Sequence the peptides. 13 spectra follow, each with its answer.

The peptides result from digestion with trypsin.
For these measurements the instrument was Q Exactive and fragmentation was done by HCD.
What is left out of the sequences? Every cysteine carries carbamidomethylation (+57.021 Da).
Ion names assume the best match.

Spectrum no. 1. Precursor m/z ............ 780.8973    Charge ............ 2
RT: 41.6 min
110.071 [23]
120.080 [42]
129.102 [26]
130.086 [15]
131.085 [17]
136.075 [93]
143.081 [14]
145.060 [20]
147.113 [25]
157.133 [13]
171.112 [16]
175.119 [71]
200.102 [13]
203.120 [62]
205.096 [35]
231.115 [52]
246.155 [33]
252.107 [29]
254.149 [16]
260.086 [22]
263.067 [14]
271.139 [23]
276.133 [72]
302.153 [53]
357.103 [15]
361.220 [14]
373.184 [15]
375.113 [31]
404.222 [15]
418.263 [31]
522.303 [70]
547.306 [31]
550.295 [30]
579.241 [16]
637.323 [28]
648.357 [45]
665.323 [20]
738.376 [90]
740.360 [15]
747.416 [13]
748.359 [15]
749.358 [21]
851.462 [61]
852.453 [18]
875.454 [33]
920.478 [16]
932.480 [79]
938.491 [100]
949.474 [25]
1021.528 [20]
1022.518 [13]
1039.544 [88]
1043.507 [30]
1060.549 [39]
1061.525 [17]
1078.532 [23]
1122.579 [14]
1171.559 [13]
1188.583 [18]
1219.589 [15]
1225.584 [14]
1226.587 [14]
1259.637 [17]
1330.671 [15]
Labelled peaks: 175.119 y1 +R; 550.295 y4 +FVE; 665.323 y5 +D; 875.454 y7 +PI; 932.480 y8 +G; 1060.549 y9 +Q; 1188.583 y10 +Q; 1259.637 y11 +A; 1330.671 y12 +A; 231.115 b2 +MV; 302.153 b3 +A; 373.184 b4 +A; 1043.507 y9-NH3; 1171.559 y10-NH3; 203.120 a2; 271.139 int(AAQ); 120.080 imm. F
Top candidate: MVAAQQGPIDFVER, probability 0.99
Mods: none | Precursor error: +2.2 ppm

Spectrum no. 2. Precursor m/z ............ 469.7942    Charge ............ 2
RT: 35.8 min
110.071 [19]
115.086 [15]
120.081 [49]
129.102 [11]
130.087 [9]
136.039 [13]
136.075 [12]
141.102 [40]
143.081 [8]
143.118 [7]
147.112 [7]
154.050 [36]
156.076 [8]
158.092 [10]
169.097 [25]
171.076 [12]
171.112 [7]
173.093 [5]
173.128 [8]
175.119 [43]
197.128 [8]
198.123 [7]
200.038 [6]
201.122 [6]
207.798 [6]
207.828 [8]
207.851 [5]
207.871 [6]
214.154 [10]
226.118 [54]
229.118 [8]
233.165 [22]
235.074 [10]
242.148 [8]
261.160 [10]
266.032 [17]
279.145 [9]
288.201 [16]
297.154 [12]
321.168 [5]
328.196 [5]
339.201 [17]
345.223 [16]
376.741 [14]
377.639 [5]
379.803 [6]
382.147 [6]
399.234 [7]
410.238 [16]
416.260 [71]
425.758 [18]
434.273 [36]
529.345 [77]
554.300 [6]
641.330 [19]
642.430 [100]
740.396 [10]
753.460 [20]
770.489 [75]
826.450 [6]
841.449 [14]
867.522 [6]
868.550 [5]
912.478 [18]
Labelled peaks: 175.119 y1 +R; 288.201 y2 +L; 345.223 y3 +G; 416.260 y4 +A; 529.345 y5 +I; 642.430 y6 +L; 770.489 y7 +Q; 434.273 y8^2 +P; 169.097 b2 +AP; 297.154 b3 +Q; 410.238 b4 +L; 158.092 y1-NH3; 328.196 y3-NH3; 399.234 y4-NH3; 753.460 y7-NH3; 425.758 y8-NH3^2; 279.145 b3-H2O; 141.102 a2; 143.118 int(GL-CO); 171.112 int(GL); 198.123 int(PQ-CO); 214.154 int(QL-CO); 226.118 int(PQ); 242.148 int(QL); 339.201 int(PQL)
Top candidate: APQLIAGLR, probability 0.90; else APQLIAGIR, probability 0.10
The I/L forms fit the peaks equally well.
Mods: none | Precursor error: +3.1 ppm

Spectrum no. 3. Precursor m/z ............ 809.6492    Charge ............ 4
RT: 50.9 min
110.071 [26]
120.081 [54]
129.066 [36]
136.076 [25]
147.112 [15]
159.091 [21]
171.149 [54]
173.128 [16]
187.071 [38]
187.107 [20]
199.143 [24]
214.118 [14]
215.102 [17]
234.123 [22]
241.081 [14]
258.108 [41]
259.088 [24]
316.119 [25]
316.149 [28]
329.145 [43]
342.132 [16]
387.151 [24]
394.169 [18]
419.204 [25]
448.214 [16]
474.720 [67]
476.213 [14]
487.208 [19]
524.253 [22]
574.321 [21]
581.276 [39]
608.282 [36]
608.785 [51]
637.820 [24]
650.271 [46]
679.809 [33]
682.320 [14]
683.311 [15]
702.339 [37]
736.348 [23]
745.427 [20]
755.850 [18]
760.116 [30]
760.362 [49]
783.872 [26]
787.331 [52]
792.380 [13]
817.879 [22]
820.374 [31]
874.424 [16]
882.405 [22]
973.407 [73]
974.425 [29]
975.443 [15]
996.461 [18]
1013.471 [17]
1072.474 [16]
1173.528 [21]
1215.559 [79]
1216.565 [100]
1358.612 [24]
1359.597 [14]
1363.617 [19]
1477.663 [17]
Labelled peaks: 448.214 y4; 650.271 y6 +SD; 787.331 y7 +H; 394.169 y7^2; 973.407 y8 +W; 487.208 y8^2; 1072.474 y9 +V; 1173.528 y10 +T; 1358.612 y12 +GQ; 679.809 y12^2; 736.348 y13^2 +L; 817.879 y14^2 +Y; 882.405 y15^2 +E; 199.143 b2 +VV; 874.424 b16-NH3^2; 171.149 a2; 110.071 imm. H; 136.076 imm. Y; 159.091 imm. W
Top candidate: VVPPGTGICHQVNLEYLGQTVWHSDESGR, probability 0.90
Mods: only the fixed ones | Precursor error: +5.0 ppm

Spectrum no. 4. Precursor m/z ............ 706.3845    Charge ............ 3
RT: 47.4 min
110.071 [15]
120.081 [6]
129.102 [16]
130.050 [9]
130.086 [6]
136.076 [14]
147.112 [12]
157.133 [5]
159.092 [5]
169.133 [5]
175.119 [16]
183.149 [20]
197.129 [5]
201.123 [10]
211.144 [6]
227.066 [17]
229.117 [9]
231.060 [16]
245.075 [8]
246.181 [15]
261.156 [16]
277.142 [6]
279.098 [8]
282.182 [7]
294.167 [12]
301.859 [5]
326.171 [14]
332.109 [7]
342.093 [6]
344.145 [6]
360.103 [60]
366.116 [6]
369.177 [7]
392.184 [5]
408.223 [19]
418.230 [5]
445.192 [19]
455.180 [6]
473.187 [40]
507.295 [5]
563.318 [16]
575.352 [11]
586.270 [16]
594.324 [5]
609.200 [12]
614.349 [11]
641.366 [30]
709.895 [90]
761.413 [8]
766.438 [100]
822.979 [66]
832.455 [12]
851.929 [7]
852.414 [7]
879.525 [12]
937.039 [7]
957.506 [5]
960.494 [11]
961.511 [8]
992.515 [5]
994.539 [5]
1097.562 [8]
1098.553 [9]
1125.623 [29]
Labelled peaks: 175.119 y1 +R; 575.352 y5; 761.413 y7 +GE; 832.455 y8 +A; 1125.623 y11 +PPV; 563.318 y11^2; 641.366 y12^2 +R; 709.895 y13^2 +H; 766.438 y14^2 +I; 822.979 y15^2 +L; 879.525 y16^2 +L; 937.039 y17^2 +D; 994.539 y18^2 +D; 130.050 b1 +[Acetyl]-S; 245.075 b2 +D; 360.103 b3 +D; 473.187 b4 +L; 586.270 b5 +L; 992.515 b8 +IHR; 227.066 b2-H2O; 342.093 b3-H2O; 455.180 b4-H2O; 332.109 a3; 445.192 a4; 169.133 int(PV-CO); 197.129 int(PV); 201.123 int(SL); 229.117 int(DL); 231.060 int(DD); 294.167 int(HR); 344.145 int(DDL); 110.071 imm. H
Top candidate: [Acetyl]-SDDLLIHRPPVAGESLSLR, probability 0.99
Mods: acetylation on the N-terminus | Precursor error: +1.9 ppm

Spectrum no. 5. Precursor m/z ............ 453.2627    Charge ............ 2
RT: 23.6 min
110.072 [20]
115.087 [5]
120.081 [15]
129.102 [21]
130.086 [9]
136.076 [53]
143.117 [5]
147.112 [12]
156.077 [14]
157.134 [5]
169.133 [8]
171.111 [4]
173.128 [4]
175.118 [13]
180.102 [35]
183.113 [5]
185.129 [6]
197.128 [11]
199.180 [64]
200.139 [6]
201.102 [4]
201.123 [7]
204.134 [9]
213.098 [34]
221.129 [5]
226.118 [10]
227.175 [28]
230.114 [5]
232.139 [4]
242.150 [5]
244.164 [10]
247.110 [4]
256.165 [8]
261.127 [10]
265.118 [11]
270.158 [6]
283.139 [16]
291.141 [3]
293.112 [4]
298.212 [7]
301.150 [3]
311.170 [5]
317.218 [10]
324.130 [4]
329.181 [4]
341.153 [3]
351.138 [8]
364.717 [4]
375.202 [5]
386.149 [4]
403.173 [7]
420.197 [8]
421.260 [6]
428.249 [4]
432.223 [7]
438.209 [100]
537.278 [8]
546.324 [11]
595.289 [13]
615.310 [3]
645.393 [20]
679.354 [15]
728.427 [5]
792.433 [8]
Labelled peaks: 147.112 y1 +K; 204.134 y2 +G; 317.218 y3 +L; 546.324 y5 +TQ; 645.393 y6 +V; 792.433 y7 +M[Oxidation]; 261.127 b2 +LM[Oxidation]; 129.102 y1-H2O; 130.086 y1-NH3; 428.249 y4-NH3; 728.427 y7-CH4SO; 197.128 b2-CH4SO; 421.260 prec-CH4SO^2
Top candidate: LM[Oxidation]VTQLGK, probability 0.90
Mods: oxidation on M2 | Precursor error: +6.2 ppm

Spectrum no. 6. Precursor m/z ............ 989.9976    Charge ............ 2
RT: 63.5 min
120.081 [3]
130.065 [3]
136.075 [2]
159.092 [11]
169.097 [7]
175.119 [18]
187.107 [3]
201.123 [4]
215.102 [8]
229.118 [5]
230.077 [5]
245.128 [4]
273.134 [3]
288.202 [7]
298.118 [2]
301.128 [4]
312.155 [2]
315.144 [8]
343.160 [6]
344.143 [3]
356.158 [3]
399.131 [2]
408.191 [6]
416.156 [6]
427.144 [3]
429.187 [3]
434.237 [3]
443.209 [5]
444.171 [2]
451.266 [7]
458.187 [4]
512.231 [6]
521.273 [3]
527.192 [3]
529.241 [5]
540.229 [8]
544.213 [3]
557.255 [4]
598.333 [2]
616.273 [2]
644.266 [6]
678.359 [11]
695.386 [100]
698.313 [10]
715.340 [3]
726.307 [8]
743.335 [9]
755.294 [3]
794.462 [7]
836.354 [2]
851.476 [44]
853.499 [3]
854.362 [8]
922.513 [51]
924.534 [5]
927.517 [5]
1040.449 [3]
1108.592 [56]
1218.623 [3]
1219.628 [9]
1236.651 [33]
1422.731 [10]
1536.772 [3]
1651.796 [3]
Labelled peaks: 175.119 y1 +R; 288.202 y2 +L; 451.266 y3 +Y; 598.333 y4 +F; 695.386 y5 +P; 794.462 y6 +V; 851.476 y7 +G; 922.513 y8 +A; 1108.592 y9 +W; 1236.651 y10 +Q; 1422.731 y11 +W; 1536.772 y12 +N; 1651.796 y13 +D; 215.102 b2 +VD; 443.209 b4 +ID; 557.255 b5 +N; 743.335 b6 +W; 434.237 y3-NH3; 678.359 y5-NH3; 1219.628 y10-NH3; 540.229 b5-NH3; 726.307 b6-NH3; 854.362 b7-NH3; 1040.449 b8-NH3; 187.107 a2; 715.340 a6; 201.123 int(DI-CO); 229.118 int(DI); 230.077 int(DN); 245.128 int(PF); 273.134 int(NW-CO); 301.128 int(NW); 315.144 int(WQ); 343.160 int(IDN); 344.143 int(DID); 408.191 int(PFY); 416.156 int(DNW); 429.187 int(NWQ); 458.187 int(DIDN); 521.273 int(PFYL); 529.241 int(IDNW); 544.213 int(DNWQ); 120.081 imm. F; 136.075 imm. Y; 159.092 imm. W
Top candidate: VDIDNWQWAGVPFYLR, probability 0.99
Mods: none | Precursor error: +3.5 ppm

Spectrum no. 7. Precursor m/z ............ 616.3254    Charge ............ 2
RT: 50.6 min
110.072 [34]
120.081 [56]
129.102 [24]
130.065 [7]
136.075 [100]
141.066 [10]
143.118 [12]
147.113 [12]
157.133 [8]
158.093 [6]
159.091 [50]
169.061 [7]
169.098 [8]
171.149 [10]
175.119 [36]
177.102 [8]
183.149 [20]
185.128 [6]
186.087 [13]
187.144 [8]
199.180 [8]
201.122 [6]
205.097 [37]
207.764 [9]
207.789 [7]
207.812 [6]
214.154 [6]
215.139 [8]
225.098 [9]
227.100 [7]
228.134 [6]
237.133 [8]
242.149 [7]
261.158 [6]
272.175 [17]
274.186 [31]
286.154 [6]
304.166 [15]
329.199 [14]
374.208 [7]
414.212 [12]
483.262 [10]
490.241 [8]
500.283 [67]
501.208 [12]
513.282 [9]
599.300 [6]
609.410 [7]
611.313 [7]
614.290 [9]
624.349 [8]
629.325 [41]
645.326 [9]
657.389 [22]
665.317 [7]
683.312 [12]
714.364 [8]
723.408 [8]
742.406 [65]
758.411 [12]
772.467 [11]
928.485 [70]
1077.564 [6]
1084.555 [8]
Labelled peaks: 175.119 y1 +R; 274.186 y2 +V; 500.283 y4 +PE; 629.325 y5 +E; 742.406 y6 +L; 928.485 y7 +W; 205.097 b2 +FG; 304.166 b3 +V; 490.241 b4 +W; 158.093 y1-NH3; 483.262 y4-NH3; 611.313 y5-H2O; 286.154 b3-H2O; 714.364 b6-H2O; 177.102 a2; 120.081 imm. F; 159.091 imm. W
Top candidate: FGVWLEPEVR, probability 0.99
Mods: none | Precursor error: -2.8 ppm

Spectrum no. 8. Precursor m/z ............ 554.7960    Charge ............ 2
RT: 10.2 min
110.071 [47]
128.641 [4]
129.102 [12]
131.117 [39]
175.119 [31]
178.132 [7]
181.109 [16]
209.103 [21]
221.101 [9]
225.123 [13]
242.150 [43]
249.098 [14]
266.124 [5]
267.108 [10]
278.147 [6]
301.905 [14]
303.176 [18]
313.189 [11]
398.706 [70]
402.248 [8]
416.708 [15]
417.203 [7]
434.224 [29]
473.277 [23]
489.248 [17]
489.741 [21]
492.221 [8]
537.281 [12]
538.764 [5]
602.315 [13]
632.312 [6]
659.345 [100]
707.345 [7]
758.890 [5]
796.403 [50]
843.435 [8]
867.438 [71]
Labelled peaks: 175.119 y1 +R; 303.176 y2 +Q; 402.248 y3 +V; 473.277 y4 +A; 659.345 y6 +GE; 796.403 y7 +H; 398.706 y7^2; 867.438 y8 +A; 434.224 y8^2; 242.150 b2 +LQ; 313.189 b3 +A; 707.345 b7; 489.741 y9-NH3^2; 225.123 b2-NH3; 181.109 int(AH-CO); 209.103 int(AH); 266.124 int(AHG); 110.071 imm. H
Top candidate: LQAHGEAVQR, probability 0.99
Mods: none | Precursor error: -1.0 ppm

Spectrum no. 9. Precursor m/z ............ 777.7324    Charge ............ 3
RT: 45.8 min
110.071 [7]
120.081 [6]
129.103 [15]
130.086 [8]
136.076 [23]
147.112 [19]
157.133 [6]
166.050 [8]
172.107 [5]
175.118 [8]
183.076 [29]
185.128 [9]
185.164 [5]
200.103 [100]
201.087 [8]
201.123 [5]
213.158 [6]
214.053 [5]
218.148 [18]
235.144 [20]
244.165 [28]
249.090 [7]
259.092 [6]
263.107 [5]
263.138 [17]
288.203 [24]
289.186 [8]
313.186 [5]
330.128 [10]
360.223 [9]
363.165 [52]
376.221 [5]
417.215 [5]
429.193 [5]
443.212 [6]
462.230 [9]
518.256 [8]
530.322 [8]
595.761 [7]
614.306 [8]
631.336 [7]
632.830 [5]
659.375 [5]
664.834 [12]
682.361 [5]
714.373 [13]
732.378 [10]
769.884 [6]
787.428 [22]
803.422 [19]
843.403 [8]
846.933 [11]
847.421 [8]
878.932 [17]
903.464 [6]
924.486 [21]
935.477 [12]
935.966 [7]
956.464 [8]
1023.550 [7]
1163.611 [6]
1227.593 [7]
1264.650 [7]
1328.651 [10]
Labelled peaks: 147.112 y1 +K; 218.148 y2 +A; 289.186 y3 +A; 360.223 y4 +A; 530.322 y6 +GL; 659.375 y7 +E; 787.428 y9 +GA; 924.486 y10 +H; 1023.550 y11 +V; 1227.593 y13 +GM[Oxidation]; 614.306 y13^2; 1328.651 y14 +T; 664.834 y14^2; 714.373 y15^2 +V; 843.403 y17^2 +EE; 878.932 y18^2 +A; 935.477 y19^2 +L; 200.103 b2 +AQ; 363.165 b3 +Y; 462.230 b4 +V; 129.103 y1-H2O; 130.086 y1-NH3; 201.123 y2-NH3; 1163.611 y13-CH4SO; 632.830 y14-CH4SO^2; 769.884 y16-H2O^2; 846.933 y18-CH4SO^2; 903.464 y19-CH4SO^2; 183.076 b2-NH3; 172.107 a2; 157.133 int(LA-CO); 185.128 int(LA); 185.164 int(VL-CO); 201.087 int(AE); 213.158 int(VL); 235.144 int(YV-CO); 259.092 int(EE); 263.138 int(YV); 313.186 int(GLAA); 330.128 int(AEE); 376.221 int(YVL); 429.193 int(AEEV); 443.212 int(LAEE); 110.071 imm. H; 136.076 imm. Y
Top candidate: AQYVLAEEVTGM[Oxidation]VHGAEGLAAAK, probability 0.90
Mods: oxidation on M12 | Precursor error: +7.6 ppm

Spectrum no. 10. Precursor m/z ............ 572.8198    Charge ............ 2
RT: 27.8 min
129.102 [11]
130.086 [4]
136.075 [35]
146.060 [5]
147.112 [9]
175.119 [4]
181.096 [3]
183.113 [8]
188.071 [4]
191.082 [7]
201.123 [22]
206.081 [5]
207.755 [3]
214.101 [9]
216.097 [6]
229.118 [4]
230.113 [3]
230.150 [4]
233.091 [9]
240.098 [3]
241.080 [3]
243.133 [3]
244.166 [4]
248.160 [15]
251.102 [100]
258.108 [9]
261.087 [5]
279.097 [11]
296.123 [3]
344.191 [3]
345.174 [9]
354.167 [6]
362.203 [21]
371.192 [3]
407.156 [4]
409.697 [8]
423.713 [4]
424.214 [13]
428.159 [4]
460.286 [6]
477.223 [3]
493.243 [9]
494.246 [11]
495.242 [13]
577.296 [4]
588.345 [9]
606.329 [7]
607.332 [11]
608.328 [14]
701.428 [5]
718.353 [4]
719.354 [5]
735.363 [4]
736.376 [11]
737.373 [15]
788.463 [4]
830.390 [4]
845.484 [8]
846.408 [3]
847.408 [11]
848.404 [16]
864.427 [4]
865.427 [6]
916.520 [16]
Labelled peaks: 175.119 y1 +R; 460.286 y4 +TLA; 588.345 y5 +Q; 701.428 y6 +I; 788.463 y7 +S; 845.484 y8 +G; 916.520 y9 +A; 229.118 b2 +EV; 201.123 a2
Top candidate: EVAGSIQTLAR, probability 0.90
Mods: none | Precursor error: +0.2 ppm

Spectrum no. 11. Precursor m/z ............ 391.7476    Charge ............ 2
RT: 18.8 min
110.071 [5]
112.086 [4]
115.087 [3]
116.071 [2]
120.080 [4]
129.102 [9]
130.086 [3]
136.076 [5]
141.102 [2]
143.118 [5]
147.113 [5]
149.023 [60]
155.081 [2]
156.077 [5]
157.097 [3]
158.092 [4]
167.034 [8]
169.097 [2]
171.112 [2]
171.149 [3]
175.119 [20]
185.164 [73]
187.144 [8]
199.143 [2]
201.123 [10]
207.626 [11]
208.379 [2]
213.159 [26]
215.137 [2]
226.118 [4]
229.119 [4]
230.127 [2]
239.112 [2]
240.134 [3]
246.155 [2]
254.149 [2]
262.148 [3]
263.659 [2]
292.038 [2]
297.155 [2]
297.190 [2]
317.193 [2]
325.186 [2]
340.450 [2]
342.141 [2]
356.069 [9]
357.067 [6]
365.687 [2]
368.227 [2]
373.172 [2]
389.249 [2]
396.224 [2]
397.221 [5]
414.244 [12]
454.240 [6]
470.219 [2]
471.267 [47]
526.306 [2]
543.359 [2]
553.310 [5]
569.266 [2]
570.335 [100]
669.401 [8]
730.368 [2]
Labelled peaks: 175.119 y1 +R; 246.155 y2 +A; 317.193 y3 +A; 414.244 y4 +P; 207.626 y4^2; 471.267 y5 +G; 570.335 y6 +V; 669.401 y7 +V; 213.159 b2 +LV; 158.092 y1-NH3; 397.221 y4-NH3; 454.240 y5-NH3; 553.310 y6-NH3; 185.164 a2; 129.102 int(VG-CO); 141.102 int(PA-CO); 155.081 int(GP); 157.097 int(VG); 169.097 int(PA); 171.149 int(VV-CO); 199.143 int(VV); 226.118 int(GPA); 240.134 int(PAA); 254.149 int(VGP); 297.155 int(GPAA); 325.186 int(VGPA); 112.086 imm. R-NH3
Top candidate: LVVGPAAR, probability 0.99
Mods: none | Precursor error: -0.5 ppm

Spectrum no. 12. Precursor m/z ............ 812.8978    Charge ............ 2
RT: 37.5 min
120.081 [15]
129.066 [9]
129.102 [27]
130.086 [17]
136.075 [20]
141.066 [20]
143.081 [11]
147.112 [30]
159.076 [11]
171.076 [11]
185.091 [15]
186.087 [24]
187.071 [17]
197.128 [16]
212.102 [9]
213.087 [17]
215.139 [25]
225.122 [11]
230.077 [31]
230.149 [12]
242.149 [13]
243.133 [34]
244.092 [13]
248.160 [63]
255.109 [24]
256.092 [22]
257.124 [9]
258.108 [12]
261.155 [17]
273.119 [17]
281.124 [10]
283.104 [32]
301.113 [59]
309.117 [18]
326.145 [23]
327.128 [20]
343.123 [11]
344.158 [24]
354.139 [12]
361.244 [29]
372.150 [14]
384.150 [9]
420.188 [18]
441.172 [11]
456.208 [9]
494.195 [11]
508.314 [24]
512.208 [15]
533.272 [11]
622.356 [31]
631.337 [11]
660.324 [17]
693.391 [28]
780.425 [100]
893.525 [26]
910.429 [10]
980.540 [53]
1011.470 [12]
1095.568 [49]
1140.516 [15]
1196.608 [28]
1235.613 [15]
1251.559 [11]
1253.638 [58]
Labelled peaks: 147.112 y1 +K; 248.160 y2 +T; 361.244 y3 +I; 508.314 y4 +F; 622.356 y5 +N; 693.391 y6 +A; 780.425 y7 +S; 980.540 y9 +SI; 1095.568 y10 +D; 1196.608 y11 +T; 1253.638 y12 +G; 187.071 b2 +AD; 244.092 b3 +G; 301.113 b4 +G; 372.150 b5 +A; 129.102 y1-H2O; 130.086 y1-NH3; 230.149 y2-H2O; 283.104 b4-H2O; 354.139 b5-H2O; 512.208 b7-H2O; 159.076 a2; 273.119 a4; 344.158 a5; 129.066 int(GA); 186.087 int(AN); 197.128 int(IT-H2O); 215.139 int(IT); 230.077 int(DGG); 420.188 int(SANF); 120.081 imm. F
Top candidate: ADGGAGTDSISANFITK, probability 0.99
Mods: none | Precursor error: +4.3 ppm

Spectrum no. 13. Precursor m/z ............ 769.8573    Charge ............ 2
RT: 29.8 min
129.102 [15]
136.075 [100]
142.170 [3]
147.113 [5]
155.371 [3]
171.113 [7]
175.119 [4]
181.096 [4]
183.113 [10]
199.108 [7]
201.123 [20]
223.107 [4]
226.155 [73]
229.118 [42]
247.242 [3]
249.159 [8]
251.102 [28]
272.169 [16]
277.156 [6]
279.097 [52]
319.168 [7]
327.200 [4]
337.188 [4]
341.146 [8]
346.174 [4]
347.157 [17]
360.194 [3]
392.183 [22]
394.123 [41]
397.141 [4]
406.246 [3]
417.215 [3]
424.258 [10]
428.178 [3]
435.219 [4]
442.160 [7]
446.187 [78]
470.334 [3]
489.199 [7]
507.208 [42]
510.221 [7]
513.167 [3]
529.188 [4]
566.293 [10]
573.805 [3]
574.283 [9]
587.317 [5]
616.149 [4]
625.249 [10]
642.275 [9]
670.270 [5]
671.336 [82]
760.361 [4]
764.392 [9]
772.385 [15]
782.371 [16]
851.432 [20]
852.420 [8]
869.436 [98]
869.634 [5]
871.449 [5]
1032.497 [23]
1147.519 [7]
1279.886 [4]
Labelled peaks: 446.187 y5; 574.283 y6 +K; 671.336 y7 +P; 772.385 y8 +T; 869.436 y9 +P; 435.219 y9^2; 1032.497 y10 +Y; 1147.519 y11 +D; 229.118 b2 +LD; 392.183 b3 +Y; 507.208 b4 +D; 670.270 b5 +Y; 428.178 y5-H2O; 851.432 y9-H2O; 489.199 b4-H2O; 201.123 a2; 642.275 a5; 171.113 int(PT-CO); 181.096 int(PT-H2O); 199.108 int(PT); 226.155 int(PK); 251.102 int(DY-CO); 279.097 int(DY); 327.200 int(TPK); 341.146 int(PGGE); 394.123 int(DYD); 424.258 int(PTPK); 442.160 int(YDY); 566.293 int(PKPGGE); 136.075 imm. Y
Top candidate: LDYDYPTPKPGGES, probability 0.99
Mods: none | Precursor error: +4.2 ppm